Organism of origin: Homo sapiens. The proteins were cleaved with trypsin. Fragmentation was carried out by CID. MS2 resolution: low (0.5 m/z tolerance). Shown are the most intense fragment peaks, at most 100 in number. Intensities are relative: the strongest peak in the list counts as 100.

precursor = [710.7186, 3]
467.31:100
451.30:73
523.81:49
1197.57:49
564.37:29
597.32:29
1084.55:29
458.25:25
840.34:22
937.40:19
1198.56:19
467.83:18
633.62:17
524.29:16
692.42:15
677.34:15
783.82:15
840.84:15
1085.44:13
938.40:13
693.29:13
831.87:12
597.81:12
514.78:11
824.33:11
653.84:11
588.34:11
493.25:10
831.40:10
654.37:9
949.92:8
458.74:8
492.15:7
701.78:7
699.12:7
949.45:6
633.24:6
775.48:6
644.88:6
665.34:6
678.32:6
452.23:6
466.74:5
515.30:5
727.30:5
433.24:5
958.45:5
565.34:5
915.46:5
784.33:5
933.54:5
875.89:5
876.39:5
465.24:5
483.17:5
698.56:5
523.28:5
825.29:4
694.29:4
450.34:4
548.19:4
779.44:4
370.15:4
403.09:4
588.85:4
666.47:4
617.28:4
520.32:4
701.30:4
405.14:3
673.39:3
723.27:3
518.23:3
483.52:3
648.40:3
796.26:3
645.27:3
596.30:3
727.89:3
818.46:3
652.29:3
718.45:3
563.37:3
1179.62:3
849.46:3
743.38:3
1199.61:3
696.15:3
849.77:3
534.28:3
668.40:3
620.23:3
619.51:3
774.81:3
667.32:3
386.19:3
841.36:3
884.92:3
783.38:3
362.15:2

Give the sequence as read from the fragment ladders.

For precursor m/z 710.7186 and charge 3+: neutral mass 2129.134 Da.

With water plus a proton (19.018) as the starting point, the y ladder from the C-terminus reads:
y1 451.30: +432.28 = K(+304.21)
y2 564.37: +113.07 = L/I
y3 665.34: +100.97 = T
y4 779.44: +114.10 = N
y6 933.54: +154.10 = possibly G + P
Between the last y ion and the whole peptide (MH+): 1196.60 = residues left unassigned

With a proton (1.007) as the starting point, the b ladder from the N-terminus reads:
b? 362.15: +361.14 = residues left unassigned
b? 433.24: +71.09 = A
b? 548.19: +114.95 = D
b? 677.34: +129.15 = E
b? 824.33: +146.99 = F
b? 937.40: +113.07 = L/I
b? 1084.55: +147.15 = F
b? 1197.57: +113.02 = L/I

Partial sequence: [gap 361.14]ADEFLFL[gap 154.10]NTLK(+304.21). Any L could be I.

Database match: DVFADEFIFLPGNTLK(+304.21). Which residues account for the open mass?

361.14: DVF, 361.164 by calculation
154.10: PG, 154.074 by calculation
Peptide mass: 2129.137 Da (calculated).

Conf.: almost certain
Interpreted peaks: 451.30 y1+, 564.37 y2+, 665.34 y3+, 779.44 y4+, 933.54 y6+, 467.31 y6++, 523.81 y7++, 597.32 y8++, 653.84 y9++, 849.46 y12++, 362.15 b3+, 433.24 b4+, 548.19 b5+, 677.34 b6+, 824.33 b7+, 937.40 b8+, 1084.55 b9+, 1197.57 b10+, 783.82 b14++, 818.46 y5-H2O+, 588.34 y8-H2O++, 831.40 b15-H2O++, 452.23 y1+ iso1, 565.34 y2+ iso1, 678.32 b6+ iso1, 825.29 b7+ iso1, 938.40 b8+ iso1, 1085.44 b9+ iso1, 1198.56 b10+ iso1